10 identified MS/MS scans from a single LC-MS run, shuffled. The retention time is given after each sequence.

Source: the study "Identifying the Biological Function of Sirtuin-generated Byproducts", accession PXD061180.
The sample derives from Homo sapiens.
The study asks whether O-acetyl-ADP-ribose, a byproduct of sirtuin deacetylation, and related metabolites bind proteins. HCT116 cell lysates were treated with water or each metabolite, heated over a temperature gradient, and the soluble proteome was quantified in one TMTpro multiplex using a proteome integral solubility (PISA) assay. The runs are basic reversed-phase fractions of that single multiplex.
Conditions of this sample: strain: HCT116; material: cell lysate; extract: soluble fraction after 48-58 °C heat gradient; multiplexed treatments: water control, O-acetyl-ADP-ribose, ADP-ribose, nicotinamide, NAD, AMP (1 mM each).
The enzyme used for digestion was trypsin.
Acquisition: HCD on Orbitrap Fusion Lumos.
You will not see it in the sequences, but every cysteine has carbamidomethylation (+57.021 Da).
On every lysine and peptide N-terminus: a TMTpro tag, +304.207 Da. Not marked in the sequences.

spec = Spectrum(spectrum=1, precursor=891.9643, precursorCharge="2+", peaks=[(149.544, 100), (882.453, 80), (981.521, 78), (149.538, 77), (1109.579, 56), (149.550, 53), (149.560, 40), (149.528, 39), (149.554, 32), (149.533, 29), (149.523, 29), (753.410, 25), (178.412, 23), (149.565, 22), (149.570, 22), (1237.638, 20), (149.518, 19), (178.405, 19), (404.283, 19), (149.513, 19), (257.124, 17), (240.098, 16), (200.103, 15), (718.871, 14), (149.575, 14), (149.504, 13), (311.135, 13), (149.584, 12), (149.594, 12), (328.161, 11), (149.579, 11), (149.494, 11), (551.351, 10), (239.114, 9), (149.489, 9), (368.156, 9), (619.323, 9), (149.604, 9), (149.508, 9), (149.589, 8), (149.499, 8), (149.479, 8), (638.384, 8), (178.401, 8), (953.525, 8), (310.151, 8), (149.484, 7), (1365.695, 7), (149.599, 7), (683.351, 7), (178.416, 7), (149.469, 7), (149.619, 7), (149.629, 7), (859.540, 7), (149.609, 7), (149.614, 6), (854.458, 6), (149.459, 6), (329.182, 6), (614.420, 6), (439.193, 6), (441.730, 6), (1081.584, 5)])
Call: VFSDEVQQQAQLS
Confidence: confident, 99%
Fragment matches: internal QQA at 328.161, y(3)-18 at 329.182, b(1) at 404.283, b(2) at 551.351, b(3) at 638.384, b(4) at 753.410, a(5) at 854.458, b(5) at 882.453, a(6) at 953.525, b(6) at 981.521, a(7) at 1081.584, b(7) at 1109.579, b(8) at 1237.638, b(9) at 1365.695
Retention time: 42.5 min

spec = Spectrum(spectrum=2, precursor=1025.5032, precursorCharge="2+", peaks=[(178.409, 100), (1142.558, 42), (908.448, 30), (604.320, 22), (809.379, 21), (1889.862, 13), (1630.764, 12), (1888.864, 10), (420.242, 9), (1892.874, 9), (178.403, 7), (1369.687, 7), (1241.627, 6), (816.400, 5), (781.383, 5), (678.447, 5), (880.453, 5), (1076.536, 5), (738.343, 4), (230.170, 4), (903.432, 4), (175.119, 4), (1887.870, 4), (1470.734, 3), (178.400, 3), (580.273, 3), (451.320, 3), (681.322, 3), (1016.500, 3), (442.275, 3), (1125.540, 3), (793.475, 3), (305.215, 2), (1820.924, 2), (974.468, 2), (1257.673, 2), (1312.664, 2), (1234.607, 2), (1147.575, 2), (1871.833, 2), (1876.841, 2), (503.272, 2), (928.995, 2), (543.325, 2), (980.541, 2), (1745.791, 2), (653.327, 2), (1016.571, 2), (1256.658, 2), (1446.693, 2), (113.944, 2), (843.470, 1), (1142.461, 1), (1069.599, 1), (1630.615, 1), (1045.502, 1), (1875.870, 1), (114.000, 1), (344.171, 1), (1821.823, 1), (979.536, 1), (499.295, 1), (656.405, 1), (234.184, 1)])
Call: DCTGAVPAASPDTAAWR
Confidence: confident, 99%
Fragment matches: y(1) at 175.119, intact tag at 305.215, y(2)-17 at 344.171, b(1) at 420.242, y(4) at 503.272, b(2) at 580.273, y(5) at 604.320, a(3) at 653.327, b(3) at 681.322, b(4) at 738.343, a(5) at 781.383, b(5) at 809.379, y(7) at 816.400, a(6) at 880.453, y(8) at 903.432, b(6) at 908.448, y(9) at 974.468, precursor-18(2+) at 1016.500, y(10) at 1045.502, b(8) at 1076.536, y(11)-17 at 1125.540, y(11) at 1142.558, b(9) at 1147.575, b(10) at 1234.607, y(12) at 1241.627, y(13) at 1312.664, y(14) at 1369.687, b(12) at 1446.693, y(15) at 1470.734, y(16) at 1630.764, b(16) at 1875.870
Retention time: 25.3 min

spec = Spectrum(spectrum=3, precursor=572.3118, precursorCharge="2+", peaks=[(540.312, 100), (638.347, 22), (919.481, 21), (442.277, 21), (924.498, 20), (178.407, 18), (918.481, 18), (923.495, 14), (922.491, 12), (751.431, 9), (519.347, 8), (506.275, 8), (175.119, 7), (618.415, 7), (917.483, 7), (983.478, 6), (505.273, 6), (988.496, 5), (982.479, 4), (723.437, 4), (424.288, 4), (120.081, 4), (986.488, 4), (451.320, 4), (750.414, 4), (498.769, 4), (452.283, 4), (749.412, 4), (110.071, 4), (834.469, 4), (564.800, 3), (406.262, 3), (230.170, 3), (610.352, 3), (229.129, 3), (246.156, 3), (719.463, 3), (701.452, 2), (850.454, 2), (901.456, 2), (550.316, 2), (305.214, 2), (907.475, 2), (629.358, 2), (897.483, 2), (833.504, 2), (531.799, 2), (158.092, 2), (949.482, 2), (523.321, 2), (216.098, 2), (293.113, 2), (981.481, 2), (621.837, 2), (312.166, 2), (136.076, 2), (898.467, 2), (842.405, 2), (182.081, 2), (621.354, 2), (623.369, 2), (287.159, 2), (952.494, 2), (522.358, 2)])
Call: FADLM[Oxidation]AR
Confidence: confident, 99%
Fragment matches: imm. F at 120.081, y(1)-17 at 158.092, y(1) at 175.119, y(2)-17 at 229.129, y(2) at 246.156, intact tag at 305.214, a(1) at 424.288, y(4)-64 at 442.277, b(1) at 452.283, y(4) at 506.275, b(2) at 523.321, precursor-64(2+) at 540.312, a(3) at 610.352, b(3) at 638.347, a(4) at 723.437, b(4) at 751.431, b(5)-64 at 834.469, b(5) at 898.467
Retention time: 24.9 min

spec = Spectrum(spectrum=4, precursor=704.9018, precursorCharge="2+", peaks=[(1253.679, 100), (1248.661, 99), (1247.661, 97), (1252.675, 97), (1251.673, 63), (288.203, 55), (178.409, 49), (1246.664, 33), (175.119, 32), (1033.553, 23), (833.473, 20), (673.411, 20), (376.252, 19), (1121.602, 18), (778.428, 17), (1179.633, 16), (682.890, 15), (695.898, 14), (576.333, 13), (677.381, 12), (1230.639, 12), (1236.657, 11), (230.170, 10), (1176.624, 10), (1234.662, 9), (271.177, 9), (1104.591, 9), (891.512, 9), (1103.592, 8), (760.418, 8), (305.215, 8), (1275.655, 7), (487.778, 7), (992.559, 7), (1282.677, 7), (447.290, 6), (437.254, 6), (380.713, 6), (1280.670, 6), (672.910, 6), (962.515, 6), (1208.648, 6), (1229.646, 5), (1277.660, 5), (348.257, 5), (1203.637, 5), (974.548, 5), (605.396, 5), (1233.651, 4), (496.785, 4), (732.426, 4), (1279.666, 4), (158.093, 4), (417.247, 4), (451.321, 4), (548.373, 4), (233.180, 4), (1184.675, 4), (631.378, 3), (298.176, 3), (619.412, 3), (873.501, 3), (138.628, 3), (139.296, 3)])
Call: AAETTLTELR
Confidence: confident, 99%
Fragment matches: y(1)-17 at 158.093, y(1) at 175.119, y(2)-17 at 271.177, y(2) at 288.203, intact tag at 305.215, a(1) at 348.257, b(1) at 376.252, y(3) at 417.247, b(2) at 447.290, b(3) at 576.333, y(5) at 631.378, b(4) at 677.381, precursor-18(2+) at 695.898, y(6) at 732.426, b(5)-18 at 760.418, b(5) at 778.428, y(7) at 833.473, b(6)-18 at 873.501, b(6) at 891.512, y(8) at 962.515, b(7)-18 at 974.548, b(7) at 992.559, y(9) at 1033.553, b(8)-18 at 1103.592, b(8)-18 iso1 at 1104.591, b(8) at 1121.602
Retention time: 26.7 min

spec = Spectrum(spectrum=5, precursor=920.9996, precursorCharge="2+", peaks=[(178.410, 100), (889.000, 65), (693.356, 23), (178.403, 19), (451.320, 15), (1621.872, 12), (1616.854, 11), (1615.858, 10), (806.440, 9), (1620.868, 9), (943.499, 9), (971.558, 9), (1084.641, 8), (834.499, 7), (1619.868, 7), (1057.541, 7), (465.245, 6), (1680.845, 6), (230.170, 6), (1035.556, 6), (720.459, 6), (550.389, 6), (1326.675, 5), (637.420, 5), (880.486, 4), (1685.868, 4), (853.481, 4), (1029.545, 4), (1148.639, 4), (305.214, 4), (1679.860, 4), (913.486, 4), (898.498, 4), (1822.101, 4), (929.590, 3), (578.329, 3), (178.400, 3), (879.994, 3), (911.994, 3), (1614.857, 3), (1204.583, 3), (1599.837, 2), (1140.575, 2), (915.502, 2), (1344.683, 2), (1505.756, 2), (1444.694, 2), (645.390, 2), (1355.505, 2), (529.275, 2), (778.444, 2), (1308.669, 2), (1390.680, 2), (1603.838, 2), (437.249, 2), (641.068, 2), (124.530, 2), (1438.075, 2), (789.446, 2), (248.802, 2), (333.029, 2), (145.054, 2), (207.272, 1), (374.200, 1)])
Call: CLDIHNM[Oxidation]SVK
Confidence: confident, 99%
Fragment matches: intact tag at 305.214, a(1) at 437.249, y(1) at 451.320, b(1) at 465.245, b(6)(2+) at 529.275, y(2) at 550.389, b(2) at 578.329, y(3) at 637.420, b(3) at 693.356, y(4)-64 at 720.459, a(4) at 778.444, b(4) at 806.440, y(5)-64 at 834.499, y(5)-18 at 880.486, precursor-64(2+) at 889.000, y(5) at 898.498, precursor-18(2+) at 911.994, a(5) at 915.502, b(5) at 943.499, y(6)-64 at 971.558, a(6) at 1029.545, y(6) at 1035.556, b(6) at 1057.541, y(7)-64 at 1084.641, b(7)-64 at 1140.575, y(7) at 1148.639, b(7) at 1204.583, b(9)-64 at 1326.675, b(9) at 1390.680
Retention time: 19.2 min

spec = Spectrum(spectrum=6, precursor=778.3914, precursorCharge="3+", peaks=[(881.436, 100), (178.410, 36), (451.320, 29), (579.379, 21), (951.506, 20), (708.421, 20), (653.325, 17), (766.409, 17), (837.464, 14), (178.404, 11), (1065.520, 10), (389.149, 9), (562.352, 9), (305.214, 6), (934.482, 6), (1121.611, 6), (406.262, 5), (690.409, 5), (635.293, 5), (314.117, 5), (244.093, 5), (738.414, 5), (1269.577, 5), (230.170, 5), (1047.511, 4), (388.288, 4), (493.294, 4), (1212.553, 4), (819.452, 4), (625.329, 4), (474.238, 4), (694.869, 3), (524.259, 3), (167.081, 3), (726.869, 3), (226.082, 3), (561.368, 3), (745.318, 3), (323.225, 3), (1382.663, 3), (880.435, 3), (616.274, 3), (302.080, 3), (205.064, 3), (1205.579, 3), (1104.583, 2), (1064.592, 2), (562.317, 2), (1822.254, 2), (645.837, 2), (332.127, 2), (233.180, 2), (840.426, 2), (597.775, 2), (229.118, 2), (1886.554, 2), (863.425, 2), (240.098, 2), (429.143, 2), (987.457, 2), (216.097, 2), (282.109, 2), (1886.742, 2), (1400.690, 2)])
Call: TSCIDPSM[Oxidation]GLNEEQK
Confidence: confident, 99%
Fragment matches: internal M[Oxidation]G at 205.064, internal NE-28 at 216.097, internal NE-18 at 226.082, internal ID at 229.118, internal NE at 244.093, intact tag at 305.214, internal PSM[Oxidation]-18 at 314.117, internal PSM[Oxidation] at 332.127, internal CID at 389.149, b(1) at 406.262, y(1) at 451.320, b(2) at 493.294, y(2)-18 at 561.368, y(2)-17 at 562.352, y(2) at 579.379, internal PSM[Oxidation]GLN at 616.274, a(3) at 625.329, b(3) at 653.325, y(3)-18 at 690.409, y(10)-64(2+) at 694.869, y(3) at 708.421, y(10)(2+) at 726.869, a(4) at 738.414, b(4) at 766.409, y(4)-18 at 819.452, y(4) at 837.464, b(5)-18 at 863.425, b(5) at 881.436, y(5)-17 at 934.482, y(5) at 951.506, b(7)-18 at 1047.511, y(6) at 1064.592, b(7) at 1065.520, y(7)-17 at 1104.583, y(7) at 1121.611, b(9)-64 at 1205.579, b(8) at 1212.553, b(9) at 1269.577, b(10) at 1382.663
Retention time: 24.2 min

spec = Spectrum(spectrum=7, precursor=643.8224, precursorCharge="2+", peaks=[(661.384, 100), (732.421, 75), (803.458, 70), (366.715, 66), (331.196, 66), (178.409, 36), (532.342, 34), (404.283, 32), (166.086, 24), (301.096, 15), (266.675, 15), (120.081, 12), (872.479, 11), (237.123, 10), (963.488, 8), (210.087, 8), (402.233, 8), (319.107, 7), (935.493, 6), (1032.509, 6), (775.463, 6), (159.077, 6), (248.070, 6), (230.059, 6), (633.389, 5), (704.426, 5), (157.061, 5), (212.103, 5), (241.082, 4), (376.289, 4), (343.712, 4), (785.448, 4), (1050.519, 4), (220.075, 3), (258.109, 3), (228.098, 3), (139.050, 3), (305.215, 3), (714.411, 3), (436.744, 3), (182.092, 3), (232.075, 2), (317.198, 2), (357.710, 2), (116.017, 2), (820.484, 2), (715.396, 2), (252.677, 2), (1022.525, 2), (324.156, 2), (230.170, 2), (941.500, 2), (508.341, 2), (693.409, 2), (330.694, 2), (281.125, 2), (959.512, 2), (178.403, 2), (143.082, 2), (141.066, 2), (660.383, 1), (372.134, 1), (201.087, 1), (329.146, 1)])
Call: VQEAACSAF
Confidence: confident, 99%
Fragment matches: imm. F at 120.081, internal SA-18 at 141.066, internal AA at 143.082, internal SA at 159.077, y(1) at 166.086, internal EA at 201.087, internal CS-28 at 220.075, internal CS-18 at 230.059, internal AC at 232.075, y(2) at 237.123, internal CS at 248.070, internal QE at 258.109, internal ACS-18 at 301.096, intact tag at 305.215, internal ACS at 319.107, y(3) at 324.156, internal QEA at 329.146, a(1) at 376.289, b(1) at 404.283, b(2) at 532.342, a(3) at 633.389, b(3) at 661.384, a(4) at 704.426, b(4)-18 at 714.411, b(4)-17 at 715.396, b(4) at 732.421, a(5) at 775.463, b(5)-18 at 785.448, b(5) at 803.458, a(6) at 935.493, b(6) at 963.488, a(7) at 1022.525, b(7)-18 at 1032.509, b(7) at 1050.519
Retention time: 29.3 min

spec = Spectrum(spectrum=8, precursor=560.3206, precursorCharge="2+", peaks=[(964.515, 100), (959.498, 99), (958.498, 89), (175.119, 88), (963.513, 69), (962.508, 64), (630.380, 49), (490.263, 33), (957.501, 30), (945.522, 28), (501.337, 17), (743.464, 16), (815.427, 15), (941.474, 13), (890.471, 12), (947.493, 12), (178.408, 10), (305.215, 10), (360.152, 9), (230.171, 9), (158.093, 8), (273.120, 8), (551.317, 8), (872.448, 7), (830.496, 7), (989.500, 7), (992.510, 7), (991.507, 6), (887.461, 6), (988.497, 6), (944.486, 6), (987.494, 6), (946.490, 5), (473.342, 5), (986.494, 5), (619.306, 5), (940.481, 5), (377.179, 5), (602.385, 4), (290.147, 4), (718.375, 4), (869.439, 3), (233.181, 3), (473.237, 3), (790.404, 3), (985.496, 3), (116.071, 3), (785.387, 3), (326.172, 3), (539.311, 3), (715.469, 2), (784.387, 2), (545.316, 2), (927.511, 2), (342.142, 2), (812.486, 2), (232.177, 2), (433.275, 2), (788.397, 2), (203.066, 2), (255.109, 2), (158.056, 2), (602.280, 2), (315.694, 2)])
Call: PVELSDR
Confidence: confident, 98%
Fragment matches: y(1)-17 at 158.093, y(1) at 175.119, y(2)-17 at 273.120, y(2) at 290.147, intact tag at 305.215, y(3)-17 at 360.152, y(3) at 377.179, y(4)-17 at 473.237, a(2) at 473.342, y(4) at 490.263, b(2) at 501.337, precursor-18(2+) at 551.317, y(5)-17 at 602.280, a(3) at 602.385, y(5) at 619.306, b(3) at 630.380, a(4) at 715.469, y(6) at 718.375, b(4) at 743.464, b(5)-18 at 812.486, b(5) at 830.496, b(6)-18 at 927.511, b(6) at 945.522
Retention time: 16.0 min

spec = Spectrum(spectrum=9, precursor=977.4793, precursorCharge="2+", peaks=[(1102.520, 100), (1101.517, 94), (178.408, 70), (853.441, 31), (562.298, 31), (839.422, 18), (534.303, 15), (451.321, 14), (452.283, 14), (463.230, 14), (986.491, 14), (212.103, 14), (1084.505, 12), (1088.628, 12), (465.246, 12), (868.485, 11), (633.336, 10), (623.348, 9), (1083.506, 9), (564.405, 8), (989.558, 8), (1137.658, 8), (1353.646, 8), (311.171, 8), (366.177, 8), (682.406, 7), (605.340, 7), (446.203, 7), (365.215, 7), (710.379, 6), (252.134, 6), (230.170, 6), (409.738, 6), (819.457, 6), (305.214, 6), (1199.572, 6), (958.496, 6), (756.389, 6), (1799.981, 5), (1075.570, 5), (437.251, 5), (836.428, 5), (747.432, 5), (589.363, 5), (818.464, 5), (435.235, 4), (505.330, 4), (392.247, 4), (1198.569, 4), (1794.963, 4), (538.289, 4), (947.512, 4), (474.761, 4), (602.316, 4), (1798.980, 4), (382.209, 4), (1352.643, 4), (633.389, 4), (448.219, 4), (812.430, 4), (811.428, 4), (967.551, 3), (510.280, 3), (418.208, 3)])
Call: FGNSEFDPPGPNVATT
Confidence: confident, 99%
Fragment matches: internal PPG at 252.134, intact tag at 305.214, internal PNV at 311.171, internal PGPN at 366.177, internal PNVA at 382.209, b(1) at 452.283, internal PPGPN at 463.230, internal PGPNV at 465.246, internal PPGPNV at 562.298, y(6) at 602.316, b(3)-18 at 605.340, b(3) at 623.348, b(4) at 710.379, y(8) at 756.389, a(5) at 811.428, a(5) iso1 at 812.430, b(5) at 839.422, y(9) at 853.441, a(6) at 958.496, b(6) at 986.491, b(7)-18 at 1083.506, b(7) at 1101.517, b(7) iso1 at 1102.520, b(8) at 1198.569, b(8) iso1 at 1199.572, b(10) at 1352.643
Retention time: 54.1 min

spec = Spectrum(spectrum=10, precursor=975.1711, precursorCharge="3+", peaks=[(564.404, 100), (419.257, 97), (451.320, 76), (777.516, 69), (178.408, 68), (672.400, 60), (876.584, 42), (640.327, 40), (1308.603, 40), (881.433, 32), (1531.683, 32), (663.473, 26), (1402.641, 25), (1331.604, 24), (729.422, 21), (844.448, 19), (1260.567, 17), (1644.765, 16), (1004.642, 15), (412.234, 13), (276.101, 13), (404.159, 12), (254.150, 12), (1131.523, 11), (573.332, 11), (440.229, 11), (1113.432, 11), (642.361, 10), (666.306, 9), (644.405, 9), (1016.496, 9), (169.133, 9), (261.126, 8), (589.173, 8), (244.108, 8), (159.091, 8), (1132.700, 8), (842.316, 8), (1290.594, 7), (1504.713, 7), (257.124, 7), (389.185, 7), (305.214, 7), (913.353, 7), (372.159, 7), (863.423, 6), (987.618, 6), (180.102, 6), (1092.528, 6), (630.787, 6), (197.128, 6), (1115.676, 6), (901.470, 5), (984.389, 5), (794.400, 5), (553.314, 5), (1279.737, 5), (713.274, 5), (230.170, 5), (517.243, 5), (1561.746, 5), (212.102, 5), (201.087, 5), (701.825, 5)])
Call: NPGVGN[Deamidated]GDDEAAELM[Oxidation]QQVNVLK
Confidence: confident, 99%
Fragment matches: internal EA at 201.087, internal PGV at 254.150, internal QQ at 257.124, internal LM[Oxidation] at 261.126, internal M[Oxidation]Q at 276.101, intact tag at 305.214, internal LM[Oxidation]Q at 389.185, internal M[Oxidation]QQ at 404.159, b(1) at 419.257, y(1) at 451.320, internal LM[Oxidation]QQ at 517.243, y(2) at 564.404, b(3) at 573.332, a(4) at 644.405, y(3) at 663.473, b(4) at 672.400, b(5) at 729.422, y(4) at 777.516, b(6) at 844.448, y(5) at 876.584, b(7) at 901.470, y(6)-17 at 987.618, y(6) at 1004.642, b(8) at 1016.496, y(7)-17 at 1115.676, b(9) at 1131.523, y(7) at 1132.700, b(10) at 1260.567, y(8) at 1279.737, b(11) at 1331.604, b(12) at 1402.641, b(13) at 1531.683, b(14) at 1644.765
Retention time: 63.4 min